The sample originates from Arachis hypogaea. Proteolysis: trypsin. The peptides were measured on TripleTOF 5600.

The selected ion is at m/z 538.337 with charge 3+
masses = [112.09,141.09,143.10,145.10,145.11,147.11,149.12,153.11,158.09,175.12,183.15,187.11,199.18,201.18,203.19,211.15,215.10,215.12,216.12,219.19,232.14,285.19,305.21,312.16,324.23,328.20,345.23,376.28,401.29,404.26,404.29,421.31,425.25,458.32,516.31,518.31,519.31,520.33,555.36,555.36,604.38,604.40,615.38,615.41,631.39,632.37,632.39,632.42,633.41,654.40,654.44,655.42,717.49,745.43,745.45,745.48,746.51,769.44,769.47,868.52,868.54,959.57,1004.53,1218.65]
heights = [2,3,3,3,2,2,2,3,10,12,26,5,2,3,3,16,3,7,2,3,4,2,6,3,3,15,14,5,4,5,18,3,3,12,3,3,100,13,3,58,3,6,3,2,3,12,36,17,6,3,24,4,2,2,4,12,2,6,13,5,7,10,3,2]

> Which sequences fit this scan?
[iTRAQ8plex]-VDLIVDVPILGR [confident, 99%]

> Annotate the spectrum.
158.09 (y1-NH3+), 175.12 (y1+), 183.15 (internal PI-CO), 187.11 (internal VD-CO), 211.15 (internal PI), 215.10 (internal VD), 215.12 (y2-NH3+), 232.14 (y2+), 312.16 (internal DVP), 324.23 (internal PIL), 328.20 (y3-NH3+), 345.23 (y3+), 376.28 (a1+), 404.29 (b1+), 458.32 (y4+), 519.31 (b2+), 555.36 (y5+), 604.40 (a3+), 632.39 (b3+), 654.44 (y6+), 717.49 (a4+), 745.48 (b4+), 769.47 (y7+), 868.52 (y8+), 959.57 (b6+)

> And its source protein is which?
Water stress and hypersensitive response domain-containing protein (Ahy_A07g031510, A0A445C427), residues 154 to 165 (shared; other genes: 1).

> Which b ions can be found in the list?
b1, b2, b3, b4 and b6.

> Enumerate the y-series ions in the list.
y1, y2, y3, y4, y5, y6, y7 and y8.